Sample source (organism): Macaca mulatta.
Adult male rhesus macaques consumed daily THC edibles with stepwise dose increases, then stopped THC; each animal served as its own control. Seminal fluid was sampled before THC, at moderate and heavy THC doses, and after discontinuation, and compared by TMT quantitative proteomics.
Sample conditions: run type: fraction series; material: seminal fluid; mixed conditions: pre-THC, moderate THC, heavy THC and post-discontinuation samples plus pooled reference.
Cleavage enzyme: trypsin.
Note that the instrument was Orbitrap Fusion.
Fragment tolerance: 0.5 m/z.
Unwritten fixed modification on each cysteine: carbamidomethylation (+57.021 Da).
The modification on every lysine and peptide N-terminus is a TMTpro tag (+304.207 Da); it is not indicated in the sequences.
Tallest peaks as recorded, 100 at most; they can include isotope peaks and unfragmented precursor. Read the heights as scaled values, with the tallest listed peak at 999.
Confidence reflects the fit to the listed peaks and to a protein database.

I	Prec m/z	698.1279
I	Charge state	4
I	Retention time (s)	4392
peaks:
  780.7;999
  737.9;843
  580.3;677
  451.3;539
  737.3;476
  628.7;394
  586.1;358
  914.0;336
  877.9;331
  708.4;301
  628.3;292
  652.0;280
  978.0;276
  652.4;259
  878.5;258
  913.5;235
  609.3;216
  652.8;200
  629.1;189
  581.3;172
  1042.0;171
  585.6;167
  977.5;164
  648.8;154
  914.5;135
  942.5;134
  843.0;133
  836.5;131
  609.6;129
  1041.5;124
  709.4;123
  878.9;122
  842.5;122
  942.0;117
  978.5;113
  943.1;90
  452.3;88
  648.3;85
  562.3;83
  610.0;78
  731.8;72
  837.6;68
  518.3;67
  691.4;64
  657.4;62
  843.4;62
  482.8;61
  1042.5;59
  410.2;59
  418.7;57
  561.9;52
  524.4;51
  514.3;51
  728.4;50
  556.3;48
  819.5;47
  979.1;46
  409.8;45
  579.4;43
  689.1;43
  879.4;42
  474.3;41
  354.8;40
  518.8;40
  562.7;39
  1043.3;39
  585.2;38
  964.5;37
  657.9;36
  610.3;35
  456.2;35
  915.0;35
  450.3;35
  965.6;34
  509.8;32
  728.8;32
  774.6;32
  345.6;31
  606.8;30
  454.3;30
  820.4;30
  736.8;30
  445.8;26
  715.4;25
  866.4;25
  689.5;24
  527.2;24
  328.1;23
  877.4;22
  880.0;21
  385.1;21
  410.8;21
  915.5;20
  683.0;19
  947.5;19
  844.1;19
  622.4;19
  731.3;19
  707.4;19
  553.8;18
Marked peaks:
y1	451.3
y2	580.3
y3	708.4
y4	836.5
y6	964.5
b11^2	737.3
b13^2	842.5
b14^2	877.9
b15^2	913.5
b16^2	942.5
b17^2	978.0
b18^2	1041.5
y2-H2O	562.3
b10-H2O^2	648.3
y1 M+1	452.3
y2 M+1	581.3
y3 M+1	709.4
y4 M+1	837.6
Matches:
#1 VAGDHVDLTTCPLAAGAQQEK [99%]
Modifications: only the fixed ones
Chemical formula: C107[13C]14H199N29[15N]4O39S
Mass error: +5.4 ppm
Intensity explained: 32%
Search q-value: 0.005
Precursor neutral mass: 2788.482 Da
Order not shown by the fragments: V1-C11, P12-L13